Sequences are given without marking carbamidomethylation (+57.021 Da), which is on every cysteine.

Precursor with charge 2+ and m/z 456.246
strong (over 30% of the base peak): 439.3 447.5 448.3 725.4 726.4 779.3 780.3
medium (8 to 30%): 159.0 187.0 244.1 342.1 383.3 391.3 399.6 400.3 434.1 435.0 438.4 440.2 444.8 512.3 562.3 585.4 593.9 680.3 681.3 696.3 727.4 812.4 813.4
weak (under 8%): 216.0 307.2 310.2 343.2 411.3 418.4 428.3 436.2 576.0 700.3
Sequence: VSGGVTTYK
Certainty: 0.99
Mods: none; Theoretical neutral mass: 910.4760 Da; Matched intensity: 46%; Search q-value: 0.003; From protein: Membrane protein YknW (yknW, O31709); Location: 115-123; Species: Bacillus subtilis; Observed mass: 910.477 Da; Order not shown by the fragments: G4-V5, Y8-K9
Interpreted peaks: a2 = 159.0 | b2 = 187.0 | a3 = 216.0 | b3 = 244.1 | y2 = 310.2 | b5 = 400.3 | y3 = 411.3 | parent-18^2+ = 447.5 | y4 = 512.3 | y7 = 725.4 | y7 M+1 = 726.4 | y8 = 812.4 | y8 M+1 = 813.4

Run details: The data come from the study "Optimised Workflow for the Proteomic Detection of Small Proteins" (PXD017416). Sampled organism(s): Bacillus subtilis subsp. subtilis str. 168. Conditions of this sample: strain: 168 trp+; material: cells (intracellular proteins); extract: Lys-C digest; method: LTQ Orbitrap Elite, CID. Spectra were acquired by CID fragmentation. Low-resolution MS/MS; allow 0.5 m/z on fragment masses.